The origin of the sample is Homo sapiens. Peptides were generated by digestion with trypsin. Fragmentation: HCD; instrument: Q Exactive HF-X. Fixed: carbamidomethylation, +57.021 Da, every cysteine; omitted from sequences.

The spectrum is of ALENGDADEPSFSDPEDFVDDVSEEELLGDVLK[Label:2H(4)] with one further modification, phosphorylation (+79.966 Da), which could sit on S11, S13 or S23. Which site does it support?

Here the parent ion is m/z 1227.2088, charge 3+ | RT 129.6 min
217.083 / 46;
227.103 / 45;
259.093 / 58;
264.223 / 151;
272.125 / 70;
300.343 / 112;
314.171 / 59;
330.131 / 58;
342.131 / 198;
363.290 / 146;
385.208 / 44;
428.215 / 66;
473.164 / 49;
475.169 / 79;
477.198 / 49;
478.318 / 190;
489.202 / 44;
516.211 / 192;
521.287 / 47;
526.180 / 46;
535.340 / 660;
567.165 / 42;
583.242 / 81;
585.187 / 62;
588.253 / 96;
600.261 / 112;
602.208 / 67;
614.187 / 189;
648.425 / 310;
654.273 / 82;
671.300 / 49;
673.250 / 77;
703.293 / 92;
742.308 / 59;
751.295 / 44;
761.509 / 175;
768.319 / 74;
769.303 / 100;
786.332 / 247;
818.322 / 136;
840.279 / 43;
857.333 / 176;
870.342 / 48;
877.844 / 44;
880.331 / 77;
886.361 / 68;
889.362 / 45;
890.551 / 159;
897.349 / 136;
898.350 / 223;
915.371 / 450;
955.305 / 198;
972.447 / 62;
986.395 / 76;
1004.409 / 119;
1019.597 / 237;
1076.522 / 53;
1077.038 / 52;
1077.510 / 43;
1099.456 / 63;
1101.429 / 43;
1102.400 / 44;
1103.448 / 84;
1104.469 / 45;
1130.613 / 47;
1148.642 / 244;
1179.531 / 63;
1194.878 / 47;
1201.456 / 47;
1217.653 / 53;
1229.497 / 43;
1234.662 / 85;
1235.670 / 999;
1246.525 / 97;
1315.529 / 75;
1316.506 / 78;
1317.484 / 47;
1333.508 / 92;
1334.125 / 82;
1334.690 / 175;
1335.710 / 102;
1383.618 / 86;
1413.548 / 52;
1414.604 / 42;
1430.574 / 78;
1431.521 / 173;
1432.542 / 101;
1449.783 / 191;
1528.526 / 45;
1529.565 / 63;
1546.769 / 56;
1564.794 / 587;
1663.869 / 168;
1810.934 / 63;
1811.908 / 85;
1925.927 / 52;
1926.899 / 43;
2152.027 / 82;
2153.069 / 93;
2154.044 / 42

The site is S13, that is, ALENGDADEPSFS[Phospho]DPEDFVDDVSEEELLGDVLK[Label:2H(4)]. Compatible with b11 at 1099.456 and b12 at 1246.525: S13. Not compatible: S11. y11 at 1235.670, y14 at 1564.794 and y15 at 1663.869 can be explained by S13 but not by S23.

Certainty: 0.98
Annotated peaks: 217.08 (int(SE)) | 227.10 (int(EP)) | 259.09 (int(EE)) | 264.22 (y2) | 272.13 (int(GDV)) | 314.17 (b3) | 330.13 (int(VDD)) | 342.13 (int(DEP)) | 363.29 (y3) | 385.21 (int(LGDV)) | 428.22 (b4) | 475.17 (int(SEEE)) | 477.20 (int(DFVD)) | 478.32 (y4) | 489.20 (int(PEDF)) | 535.34 (y5) | 583.24 (b6-NH3) | 600.26 (b6) | 614.19 (int(PSFS[Phospho]D)) | 648.43 (y6) | 654.27 (b7-NH3) | 671.30 (b7) | 703.29 (int(PEDFVD)) | 761.51 (y7) | 768.32 (b8-H2O) | 769.30 (b8-NH3) | 786.33 (b8) | 890.55 (y8) | 898.35 (b9-NH3) | 915.37 (b9) | 1019.60 (y9) | 1076.52 (y19 2+) | 1099.46 (b11) | 1148.64 (y10) | 1217.65 (y11-H2O) | 1229.50 (b12-NH3) | 1235.67 (y11) | 1246.53 (b12) | 1334.13 (y24-H3PO4 2+) | 1430.57 (b14-H3PO4) | 1546.77 (y14-H2O) | 1564.79 (y14) | 1663.87 (y15) | 1810.93 (y16)